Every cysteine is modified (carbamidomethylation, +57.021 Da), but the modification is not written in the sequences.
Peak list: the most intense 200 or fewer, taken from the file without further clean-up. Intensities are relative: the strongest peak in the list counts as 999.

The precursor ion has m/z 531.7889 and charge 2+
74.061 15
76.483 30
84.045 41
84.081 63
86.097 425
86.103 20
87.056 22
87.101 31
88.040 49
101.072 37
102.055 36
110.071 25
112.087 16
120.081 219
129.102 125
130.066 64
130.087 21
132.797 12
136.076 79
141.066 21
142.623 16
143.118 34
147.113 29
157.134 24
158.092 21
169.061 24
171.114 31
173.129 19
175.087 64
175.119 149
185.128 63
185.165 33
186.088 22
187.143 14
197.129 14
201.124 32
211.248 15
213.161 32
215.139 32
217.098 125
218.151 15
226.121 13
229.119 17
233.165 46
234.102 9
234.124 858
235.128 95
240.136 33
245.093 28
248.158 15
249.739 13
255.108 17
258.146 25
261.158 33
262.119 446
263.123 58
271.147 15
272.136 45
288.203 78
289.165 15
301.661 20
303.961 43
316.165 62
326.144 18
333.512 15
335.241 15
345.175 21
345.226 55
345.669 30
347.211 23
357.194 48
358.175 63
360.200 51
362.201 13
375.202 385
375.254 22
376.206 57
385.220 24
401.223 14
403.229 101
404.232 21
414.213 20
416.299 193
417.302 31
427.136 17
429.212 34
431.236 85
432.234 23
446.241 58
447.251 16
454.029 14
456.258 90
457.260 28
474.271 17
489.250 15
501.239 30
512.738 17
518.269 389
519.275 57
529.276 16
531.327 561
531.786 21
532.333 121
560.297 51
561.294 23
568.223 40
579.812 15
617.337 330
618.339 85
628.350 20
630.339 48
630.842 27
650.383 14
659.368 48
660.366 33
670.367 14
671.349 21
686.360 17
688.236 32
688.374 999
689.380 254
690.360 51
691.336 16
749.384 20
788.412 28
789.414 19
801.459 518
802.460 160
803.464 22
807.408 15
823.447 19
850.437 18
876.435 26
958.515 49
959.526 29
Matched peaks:
m/z 175.12: y1+ +R
m/z 289.17: y2+ +N
m/z 360.20: y3+ +A
m/z 431.24: y4+ +A
m/z 518.27: y5+ +S
m/z 617.34: y6+ +V
m/z 688.37: y7+ +A
m/z 801.46: y8+ +I
m/z 262.12: b2+ +NF
m/z 375.20: b3+ +I
m/z 446.24: b4+ +A
m/z 158.09: y1-NH3+
m/z 272.14: y2-NH3+
m/z 414.21: y4-NH3+
m/z 501.24: y5-NH3+
m/z 670.37: y7-H2O+
m/z 671.35: y7-NH3+
m/z 245.09: b2-NH3+
m/z 357.19: b3-H2O+
m/z 358.18: b3-NH3+
m/z 429.21: b4-NH3+
m/z 87.06: a1+
m/z 234.12: a2+
m/z 347.21: a3+
m/z 531.79: prec++
m/z 143.12: int. AV-CO
m/z 157.13: int. IA-CO
m/z 171.11: int. AV
m/z 185.13: int. IA
m/z 186.09: int. AN
m/z 233.17: int. FI-CO
m/z 240.14: int. AVS-H2O
m/z 258.15: int. AVS
m/z 261.16: int. FI
m/z 86.10: immonium L/I
m/z 112.09: immonium R-NH3
m/z 120.08: immonium F
m/z 87.10: immonium L/I M+1
m/z 235.13: a2+ M+1
m/z 263.12: b2+ M+1
m/z 376.21: b3+ M+1
m/z 519.28: y5+ M+1
m/z 618.34: y6+ M+1
m/z 689.38: y7+ M+1
m/z 802.46: y8+ M+1
m/z 803.46: y8+ M+2
Possible peptides: {"NFIAVSAANR": "confident, 99%"}
Precursor error: +1.4 ppm
Bond coverage: 8 of 9
From protein: Myosin light chain kinase 2, skeletal/cardiac muscle (Mylk2, Q8VCR8)
Location: 589-598
Protein's organism: Mus musculus
Observed mass: 1061.563 Da
Residues the ladder does not order: N1-F2

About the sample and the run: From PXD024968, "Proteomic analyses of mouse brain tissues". Origin (species): Mus musculus. Proteins were proteolysed with trypsin. The mass spectrometer used was Q Exactive HF, with HCD as the fragmentation method.